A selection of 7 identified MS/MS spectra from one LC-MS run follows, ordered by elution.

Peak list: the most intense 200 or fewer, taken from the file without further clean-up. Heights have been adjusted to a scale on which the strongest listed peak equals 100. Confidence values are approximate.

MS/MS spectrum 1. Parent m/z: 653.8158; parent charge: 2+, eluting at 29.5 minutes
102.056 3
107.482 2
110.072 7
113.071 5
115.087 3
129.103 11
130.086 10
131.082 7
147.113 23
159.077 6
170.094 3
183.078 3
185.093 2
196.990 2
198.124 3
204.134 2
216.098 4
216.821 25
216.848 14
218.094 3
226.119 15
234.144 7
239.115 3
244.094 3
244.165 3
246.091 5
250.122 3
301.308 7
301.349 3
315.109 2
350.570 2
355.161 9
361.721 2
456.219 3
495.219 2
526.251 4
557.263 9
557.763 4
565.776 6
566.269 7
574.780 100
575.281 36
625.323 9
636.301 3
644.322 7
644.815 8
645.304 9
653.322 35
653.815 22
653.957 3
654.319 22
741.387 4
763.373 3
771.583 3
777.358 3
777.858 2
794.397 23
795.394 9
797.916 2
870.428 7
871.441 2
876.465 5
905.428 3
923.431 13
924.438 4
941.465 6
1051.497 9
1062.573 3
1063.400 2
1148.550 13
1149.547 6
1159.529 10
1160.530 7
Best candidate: GTPQEPRCGFSK
Reliability: 99%
Explained intensity: 61%; Cleavages seen: 6 of 11; Order taken from the database: G1-T2, P6-F10
Peak assignments:
  102.06 imm E
  129.10 y1-H2O
  130.09 y1-NH3
  131.08 a2
  147.11 y1
  159.08 b2
  198.12 internal-PQ-CO
  226.12 internal-PQ
  234.14 y2
  355.16 internal-PQE
  495.22 b5-H2O
  526.25 y9++
  565.78 y10-H2O++
  566.27 y10-NH3++
  574.78 y10++
  575.28 y10++ iso1
  645.30 parent-NH3++
  653.82 parent++
  654.32 parent++ iso1
  794.40 y7
  795.39 y7 iso1
  905.43 y8-H2O
  923.43 y8
  924.44 y8 iso1
  1051.50 y9
  1148.55 y10
  1149.55 y10 iso1

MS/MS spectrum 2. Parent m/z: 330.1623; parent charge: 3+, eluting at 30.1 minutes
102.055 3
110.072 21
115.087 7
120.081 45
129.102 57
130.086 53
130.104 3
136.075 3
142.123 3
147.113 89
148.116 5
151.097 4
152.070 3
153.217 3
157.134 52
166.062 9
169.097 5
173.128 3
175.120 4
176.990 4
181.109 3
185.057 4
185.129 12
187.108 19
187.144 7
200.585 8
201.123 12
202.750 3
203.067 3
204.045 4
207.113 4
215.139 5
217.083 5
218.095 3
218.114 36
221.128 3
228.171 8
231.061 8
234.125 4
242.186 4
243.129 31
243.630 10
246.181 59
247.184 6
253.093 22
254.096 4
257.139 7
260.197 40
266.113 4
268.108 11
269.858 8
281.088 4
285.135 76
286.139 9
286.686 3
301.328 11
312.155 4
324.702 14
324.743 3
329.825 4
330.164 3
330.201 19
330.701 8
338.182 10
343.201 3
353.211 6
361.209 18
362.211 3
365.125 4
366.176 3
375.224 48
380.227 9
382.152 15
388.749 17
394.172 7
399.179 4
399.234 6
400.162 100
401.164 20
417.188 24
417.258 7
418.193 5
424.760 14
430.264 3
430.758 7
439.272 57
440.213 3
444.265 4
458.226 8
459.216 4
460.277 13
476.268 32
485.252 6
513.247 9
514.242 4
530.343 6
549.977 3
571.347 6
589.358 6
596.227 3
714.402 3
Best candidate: FHDIDDVK
Reliability: 99%
Explained intensity: 46%; Cleavages seen: 6 of 7; Order taken from the database: F1-H2
Peak assignments:
  110.07 imm H
  120.08 imm F
  129.10 y1-H2O
  130.09 y1-NH3
  130.10 y1-H2O iso1
  147.11 y1
  148.12 y1 iso1
  181.11 y3++
  200.59 b3++
  228.17 y2-H2O
  246.18 y2
  247.18 y2 iso1
  257.14 a2
  285.14 b2
  286.14 b2 iso1
  330.16 parent+++
  343.20 y3-H2O
  361.21 y3
  362.21 y3 iso1
  366.18 internal-HDI
  382.15 b3-H2O
  400.16 b3
  401.16 b3 iso1
  458.23 y4-H2O
  485.25 a4
  513.25 b4

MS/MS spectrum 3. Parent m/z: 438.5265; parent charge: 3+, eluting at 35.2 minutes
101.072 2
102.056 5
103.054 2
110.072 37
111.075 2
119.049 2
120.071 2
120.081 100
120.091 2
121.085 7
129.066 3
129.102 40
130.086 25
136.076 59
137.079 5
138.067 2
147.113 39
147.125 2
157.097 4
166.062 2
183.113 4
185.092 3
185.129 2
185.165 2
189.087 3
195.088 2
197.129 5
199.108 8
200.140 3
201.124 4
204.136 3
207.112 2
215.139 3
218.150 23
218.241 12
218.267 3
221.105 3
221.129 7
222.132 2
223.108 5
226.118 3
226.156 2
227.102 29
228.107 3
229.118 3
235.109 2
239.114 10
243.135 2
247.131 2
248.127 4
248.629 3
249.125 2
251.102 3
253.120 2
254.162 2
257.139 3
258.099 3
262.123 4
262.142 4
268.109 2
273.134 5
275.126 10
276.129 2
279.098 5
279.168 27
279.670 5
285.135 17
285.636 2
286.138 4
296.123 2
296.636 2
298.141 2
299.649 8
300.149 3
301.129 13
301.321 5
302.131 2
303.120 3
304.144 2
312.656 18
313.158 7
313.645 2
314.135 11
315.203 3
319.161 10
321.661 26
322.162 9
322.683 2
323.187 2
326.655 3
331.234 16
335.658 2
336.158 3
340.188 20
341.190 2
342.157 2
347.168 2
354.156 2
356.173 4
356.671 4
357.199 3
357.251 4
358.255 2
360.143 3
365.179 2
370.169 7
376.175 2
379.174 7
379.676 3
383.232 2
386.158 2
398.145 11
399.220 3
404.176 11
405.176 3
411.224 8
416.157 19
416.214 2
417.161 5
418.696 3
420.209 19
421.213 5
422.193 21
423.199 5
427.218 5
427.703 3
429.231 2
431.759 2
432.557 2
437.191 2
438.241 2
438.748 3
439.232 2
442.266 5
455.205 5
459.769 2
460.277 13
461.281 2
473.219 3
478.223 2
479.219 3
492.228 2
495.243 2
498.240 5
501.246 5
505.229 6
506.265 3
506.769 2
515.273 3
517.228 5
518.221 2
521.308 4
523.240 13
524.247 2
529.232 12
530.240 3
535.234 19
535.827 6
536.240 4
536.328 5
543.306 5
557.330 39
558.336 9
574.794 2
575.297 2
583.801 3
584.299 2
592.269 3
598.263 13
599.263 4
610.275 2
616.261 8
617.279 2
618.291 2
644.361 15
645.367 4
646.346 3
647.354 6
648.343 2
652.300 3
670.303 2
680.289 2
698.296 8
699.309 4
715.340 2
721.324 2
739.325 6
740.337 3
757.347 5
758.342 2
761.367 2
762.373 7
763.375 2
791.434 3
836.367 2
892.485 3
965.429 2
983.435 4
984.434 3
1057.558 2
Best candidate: HYDLSYDTGDK
Reliability: 99%
Explained intensity: 29%; Cleavages seen: 9 of 10; Order taken from the database: H1-Y2
Peak assignments:
  110.07 imm H
  111.08 imm H iso1
  129.10 y1-H2O
  130.09 y1-NH3
  136.08 imm Y
  137.08 imm Y iso1
  147.11 y1
  262.14 y2
  273.13 a2
  301.13 b2
  302.13 b2 iso1
  319.16 y3
  398.15 b3-H2O
  416.16 b3
  417.16 b3 iso1
  420.21 y4
  421.21 y4 iso1
  501.25 a4
  517.23 y5-H2O
  529.23 b4
  530.24 b4 iso1
  535.23 y5
  536.24 y5 iso1
  598.26 b5-H2O
  599.26 b5-H2O iso1
  680.29 y6-H2O
  698.30 y6

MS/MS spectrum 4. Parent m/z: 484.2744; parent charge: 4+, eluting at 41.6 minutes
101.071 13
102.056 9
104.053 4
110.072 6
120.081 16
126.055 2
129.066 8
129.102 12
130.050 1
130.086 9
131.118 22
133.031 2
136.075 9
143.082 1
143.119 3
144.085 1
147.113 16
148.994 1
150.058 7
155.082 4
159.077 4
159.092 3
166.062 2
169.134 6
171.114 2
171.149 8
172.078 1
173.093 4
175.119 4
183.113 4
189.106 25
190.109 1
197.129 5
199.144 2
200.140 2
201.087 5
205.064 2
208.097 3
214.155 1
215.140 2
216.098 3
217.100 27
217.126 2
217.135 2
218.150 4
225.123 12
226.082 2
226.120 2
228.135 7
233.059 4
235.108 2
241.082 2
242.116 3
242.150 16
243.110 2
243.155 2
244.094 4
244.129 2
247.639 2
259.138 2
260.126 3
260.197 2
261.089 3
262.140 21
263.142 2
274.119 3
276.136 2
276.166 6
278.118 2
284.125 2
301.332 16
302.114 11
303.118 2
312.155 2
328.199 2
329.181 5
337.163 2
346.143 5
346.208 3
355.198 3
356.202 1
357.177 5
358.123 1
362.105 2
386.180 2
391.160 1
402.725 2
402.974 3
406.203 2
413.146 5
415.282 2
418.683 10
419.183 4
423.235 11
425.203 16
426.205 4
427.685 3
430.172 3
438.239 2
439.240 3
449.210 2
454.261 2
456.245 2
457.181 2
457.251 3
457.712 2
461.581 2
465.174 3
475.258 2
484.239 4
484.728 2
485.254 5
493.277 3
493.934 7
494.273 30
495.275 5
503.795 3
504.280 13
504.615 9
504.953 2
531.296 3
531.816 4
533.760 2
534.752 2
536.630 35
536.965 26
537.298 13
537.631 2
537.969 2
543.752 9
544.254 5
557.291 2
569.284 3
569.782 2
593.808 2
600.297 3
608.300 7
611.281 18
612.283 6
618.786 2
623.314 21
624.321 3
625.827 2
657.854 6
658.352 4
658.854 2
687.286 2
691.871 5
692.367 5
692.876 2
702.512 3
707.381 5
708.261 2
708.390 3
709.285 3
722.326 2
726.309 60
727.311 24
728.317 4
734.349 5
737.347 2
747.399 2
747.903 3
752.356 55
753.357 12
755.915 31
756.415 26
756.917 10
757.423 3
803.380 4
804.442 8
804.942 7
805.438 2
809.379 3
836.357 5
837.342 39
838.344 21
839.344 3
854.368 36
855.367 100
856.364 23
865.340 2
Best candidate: GAVVPPVHDIYRARQQK
Reliability: 99%
Explained intensity: 22%; Cleavages seen: 9 of 16; Order taken from the database: G1-A2, H8-D9, Y11-Q16
Peak assignments:
  101.07 a2
  110.07 imm H
  129.07 b2
  129.10 y1-H2O
  130.09 y1-NH3
  136.08 imm Y
  147.11 y1
  200.14 a3
  228.14 b3
  493.28 b10++
  504.28 y12+++
  504.62 y12+++ iso1
  504.95 y12+++ iso2
  531.82 y8++
  536.63 y13+++
  536.97 y13+++ iso1
  537.30 y13+++ iso2
  537.63 y13+++ iso3
  657.85 y10++
  658.35 y10++ iso1
  658.85 y10++ iso2
  707.38 y11++
  747.40 y12-NH3++
  747.90 y12-NH3++ iso1
  755.92 y12++
  756.42 y12++ iso1
  756.92 y12++ iso2
  757.42 y12++ iso3
  804.44 y13++
  804.94 y13++ iso1
  805.44 y13++ iso2
Another precursor seems to contribute: ATNIEHHPGELEDFQAK (4+), giving b2 173.09, y2 218.15, y3 346.21, y5 608.30, y6 737.35, b7 803.38

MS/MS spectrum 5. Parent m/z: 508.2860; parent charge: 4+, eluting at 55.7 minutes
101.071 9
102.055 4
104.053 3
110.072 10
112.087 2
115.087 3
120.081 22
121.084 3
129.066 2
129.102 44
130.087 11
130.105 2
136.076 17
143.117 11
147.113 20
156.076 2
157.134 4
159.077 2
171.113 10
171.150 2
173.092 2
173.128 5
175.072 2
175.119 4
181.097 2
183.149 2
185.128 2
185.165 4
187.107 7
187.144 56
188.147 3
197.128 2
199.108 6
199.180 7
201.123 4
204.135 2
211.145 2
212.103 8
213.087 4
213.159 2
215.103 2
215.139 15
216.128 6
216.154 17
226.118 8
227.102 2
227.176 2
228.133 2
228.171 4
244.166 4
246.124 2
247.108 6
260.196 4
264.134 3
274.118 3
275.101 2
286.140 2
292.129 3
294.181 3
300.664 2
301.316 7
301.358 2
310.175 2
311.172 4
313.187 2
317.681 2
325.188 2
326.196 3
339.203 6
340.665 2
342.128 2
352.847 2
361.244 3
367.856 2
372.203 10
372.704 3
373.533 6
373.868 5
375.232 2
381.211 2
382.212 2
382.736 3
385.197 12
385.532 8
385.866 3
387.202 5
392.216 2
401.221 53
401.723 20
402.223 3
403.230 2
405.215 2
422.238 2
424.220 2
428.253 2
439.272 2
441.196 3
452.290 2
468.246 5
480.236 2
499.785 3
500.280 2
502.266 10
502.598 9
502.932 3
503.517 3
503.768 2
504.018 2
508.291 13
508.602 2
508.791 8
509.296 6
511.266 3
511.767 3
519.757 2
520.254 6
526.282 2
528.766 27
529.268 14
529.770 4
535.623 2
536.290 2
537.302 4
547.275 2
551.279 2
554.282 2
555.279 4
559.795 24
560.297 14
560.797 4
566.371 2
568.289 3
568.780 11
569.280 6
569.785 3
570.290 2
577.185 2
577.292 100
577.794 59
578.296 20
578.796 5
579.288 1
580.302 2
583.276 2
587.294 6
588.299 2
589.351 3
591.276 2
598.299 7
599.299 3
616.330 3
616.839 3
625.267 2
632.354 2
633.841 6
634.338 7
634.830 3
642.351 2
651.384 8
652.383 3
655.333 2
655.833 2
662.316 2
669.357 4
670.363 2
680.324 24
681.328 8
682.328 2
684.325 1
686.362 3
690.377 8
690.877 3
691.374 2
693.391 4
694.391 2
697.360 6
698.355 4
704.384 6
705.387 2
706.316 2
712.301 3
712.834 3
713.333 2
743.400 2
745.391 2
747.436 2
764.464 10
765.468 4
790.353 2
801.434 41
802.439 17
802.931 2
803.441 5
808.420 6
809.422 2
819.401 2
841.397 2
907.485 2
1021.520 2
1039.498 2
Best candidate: VKPTPQLLPPTDRPMSPR
Reliability: 90%
Explained intensity: 33%; Cleavages seen: 10 of 17; Order taken from the database: V1-K2, P3-T4, P5-Q6, T11-D12, P14-P17
Peak assignments:
  101.07 imm Q
  104.05 imm M
  112.09 imm R-NH3
  175.12 y1
  211.15 b2-NH3
  228.17 b2
  317.68 b6-NH3++
  326.20 b6++
  339.20 internal-PQL
  352.85 y9+++
  372.20 y6++
  372.70 y6++ iso1
  382.74 b7++
  385.20 y10+++
  385.53 y10+++ iso1
  385.87 y10+++ iso2
  424.22 internal-PTPQ
  439.27 b8++
  452.29 internal-PQLL
  480.24 y8++
  519.76 y9-H2O++
  520.25 y9-NH3++
  528.77 y9++
  529.27 y9++ iso1
  529.77 y9++ iso2
  535.62 y14+++
  537.30 internal-PTPQL
  568.29 y10-H2O++
  568.78 y10-NH3++
  569.28 y10-NH3++ iso1
  569.79 y10-NH3++ iso2
  570.29 y10-NH3++ iso3
  577.29 y10++
  577.79 y10++ iso1
  578.30 y10++ iso2
  578.80 y10++ iso3
  587.29 y5
  588.30 y5 iso1
  633.84 y11++
  634.34 y11++ iso1
  651.38 b6
  652.38 b6 iso1
  690.38 y12++
  690.88 y12++ iso1
  691.37 y12++ iso2
  743.40 y6
  745.39 y13-H2O++
  747.44 b7-NH3
  764.46 b7
  765.47 b7 iso1
  841.40 y7-NH3
  1039.50 y9-NH3
Another precursor seems to contribute: QYLPNVKPDSSFK (3+), giving y1 147.11, b2 292.13, y2 294.18, y3 381.21, b3 405.22, y4 468.25, b4 502.27, y5 583.28, y6 680.32, y7 808.42, y8 907.49

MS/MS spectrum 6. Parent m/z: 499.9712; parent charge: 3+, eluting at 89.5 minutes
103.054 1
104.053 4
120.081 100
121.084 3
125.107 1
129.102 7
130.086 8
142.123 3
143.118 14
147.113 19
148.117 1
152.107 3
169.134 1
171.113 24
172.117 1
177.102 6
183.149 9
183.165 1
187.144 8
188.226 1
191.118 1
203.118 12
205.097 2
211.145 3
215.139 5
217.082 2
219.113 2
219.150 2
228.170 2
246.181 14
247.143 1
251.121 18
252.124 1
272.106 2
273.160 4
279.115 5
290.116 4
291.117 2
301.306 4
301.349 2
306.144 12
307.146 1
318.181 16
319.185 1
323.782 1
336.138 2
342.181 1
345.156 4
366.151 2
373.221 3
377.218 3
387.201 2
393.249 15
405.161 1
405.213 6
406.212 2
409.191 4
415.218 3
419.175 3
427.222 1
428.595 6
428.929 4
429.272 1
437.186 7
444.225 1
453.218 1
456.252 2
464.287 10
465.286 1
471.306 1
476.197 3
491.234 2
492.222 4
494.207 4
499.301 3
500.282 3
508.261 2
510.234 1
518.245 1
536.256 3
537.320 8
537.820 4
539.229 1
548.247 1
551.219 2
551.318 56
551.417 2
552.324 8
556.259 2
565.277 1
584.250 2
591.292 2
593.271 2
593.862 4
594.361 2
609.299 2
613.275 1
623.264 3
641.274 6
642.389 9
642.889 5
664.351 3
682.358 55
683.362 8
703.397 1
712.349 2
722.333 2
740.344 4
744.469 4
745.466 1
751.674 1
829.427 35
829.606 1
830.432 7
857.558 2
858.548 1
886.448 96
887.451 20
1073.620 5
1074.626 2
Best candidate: LTPLSEISQRLLK
Reliability: 90%
Explained intensity: 12%; Cleavages seen: 7 of 12; Order taken from the database: L1-T2, S5-E6, S8-R10
Peak assignments:
  129.10 y1-H2O
  130.09 y1-NH3
  147.11 y1
  148.12 y1 iso1
  187.14 y3++
  215.14 b2
  428.60 y11+++
  428.93 y11+++ iso1
  537.32 y9++
  537.82 y9++ iso1
  593.86 y10++
  594.36 y10++ iso1
  642.39 y11++
  642.89 y11++ iso1
  744.47 y6
  745.47 y6 iso1
  857.56 y7
Another precursor seems to contribute: LGFMSAFVK (2+), giving b2 171.11, y2 246.18, b3 318.18, y3 393.25, y4 464.29, b5 536.26, y5 551.32, y6 682.36, y7 829.43, y8 886.45

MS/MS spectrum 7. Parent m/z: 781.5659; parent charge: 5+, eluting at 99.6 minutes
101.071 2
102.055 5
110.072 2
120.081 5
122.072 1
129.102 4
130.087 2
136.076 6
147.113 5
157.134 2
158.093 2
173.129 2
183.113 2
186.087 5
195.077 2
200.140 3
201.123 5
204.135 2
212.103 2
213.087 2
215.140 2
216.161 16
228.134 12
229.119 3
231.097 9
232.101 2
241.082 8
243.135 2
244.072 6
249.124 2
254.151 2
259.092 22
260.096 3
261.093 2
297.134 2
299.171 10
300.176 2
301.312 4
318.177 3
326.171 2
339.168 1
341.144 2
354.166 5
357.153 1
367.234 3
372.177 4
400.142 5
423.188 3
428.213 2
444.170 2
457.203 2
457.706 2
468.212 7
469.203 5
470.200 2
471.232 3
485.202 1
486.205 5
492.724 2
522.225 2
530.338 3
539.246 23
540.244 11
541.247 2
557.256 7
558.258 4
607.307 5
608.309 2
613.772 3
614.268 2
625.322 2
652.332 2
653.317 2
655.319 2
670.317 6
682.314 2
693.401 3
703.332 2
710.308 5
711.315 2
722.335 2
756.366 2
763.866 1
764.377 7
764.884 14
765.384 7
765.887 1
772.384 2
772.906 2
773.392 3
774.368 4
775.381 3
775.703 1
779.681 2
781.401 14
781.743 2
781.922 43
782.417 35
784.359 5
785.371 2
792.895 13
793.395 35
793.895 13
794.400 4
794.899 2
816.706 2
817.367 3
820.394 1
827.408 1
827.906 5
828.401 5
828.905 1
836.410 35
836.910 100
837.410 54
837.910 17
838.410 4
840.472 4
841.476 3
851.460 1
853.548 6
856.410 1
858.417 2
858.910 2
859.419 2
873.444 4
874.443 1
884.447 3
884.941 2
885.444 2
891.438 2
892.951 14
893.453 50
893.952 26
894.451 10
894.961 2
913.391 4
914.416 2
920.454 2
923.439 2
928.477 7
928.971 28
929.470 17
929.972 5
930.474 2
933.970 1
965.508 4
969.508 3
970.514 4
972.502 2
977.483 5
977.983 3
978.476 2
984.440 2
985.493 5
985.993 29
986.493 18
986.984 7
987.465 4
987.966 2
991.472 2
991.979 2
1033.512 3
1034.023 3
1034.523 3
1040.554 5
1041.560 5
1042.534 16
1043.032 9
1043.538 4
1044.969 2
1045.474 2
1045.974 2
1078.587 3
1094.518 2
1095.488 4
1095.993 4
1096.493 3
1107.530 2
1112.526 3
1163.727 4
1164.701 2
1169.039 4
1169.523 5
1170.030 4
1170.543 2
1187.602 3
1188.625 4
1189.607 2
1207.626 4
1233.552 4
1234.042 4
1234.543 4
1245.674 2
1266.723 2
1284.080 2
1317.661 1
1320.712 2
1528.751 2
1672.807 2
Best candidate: ARENPSEEAQNLVEFTDEEGYGRYLDLHDCYLK
Reliability: 90%
Explained intensity: 9%; Cleavages seen: 16 of 32; Order taken from the database: A1-N4, P5-S6, Q10-N11, V13-E14, G20-G22, Y24-D26, L27-L32
Peak assignments:
  101.07 imm Q
  102.06 imm E
  110.07 imm H
  120.08 imm F
  129.10 y1-H2O
  130.09 y1-NH3
  136.08 imm Y
  147.11 y1
  428.21 y10+++
  457.20 b8++
  457.71 b8++ iso1
  471.23 b4
  492.72 b9++
  613.77 b11++
  614.27 b11++ iso1
  655.32 b6
  670.32 b12++
  756.37 a7
  779.68 y19+++
  784.36 b7
  858.42 y14++
  891.44 y7
  913.39 b8
  914.42 y15-NH3++
  984.44 b9
  987.47 y16++
  987.97 y16++ iso1
  1044.97 y17++
  1045.47 y17++ iso1
  1045.97 y17++ iso2
  1095.49 y18++
  1095.99 y18++ iso1
  1096.49 y18++ iso2
  1169.04 y19++
  1233.55 b22++
Another precursor seems to contribute: EELNAISGPNEFAEFYNRLK (3+), giving b2 259.09, b3 372.18, y4 530.34, b5 557.26, y5 693.40, y6 840.47, y8 1040.55

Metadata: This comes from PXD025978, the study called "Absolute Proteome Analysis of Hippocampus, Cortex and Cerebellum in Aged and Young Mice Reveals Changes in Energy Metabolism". The sample was prepared from Mus musculus. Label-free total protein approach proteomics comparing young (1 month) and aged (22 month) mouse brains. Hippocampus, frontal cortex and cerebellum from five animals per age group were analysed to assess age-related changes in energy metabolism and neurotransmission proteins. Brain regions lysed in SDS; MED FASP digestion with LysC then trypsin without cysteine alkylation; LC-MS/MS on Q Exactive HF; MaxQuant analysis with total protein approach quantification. Recorded for this sample: strain: C57BL/10J; extract: SDS lysate, MED FASP LysC and trypsin digest. Proteolysis: trypsin. Precursors were fragmented using HCD; instrument: Q Exactive HF.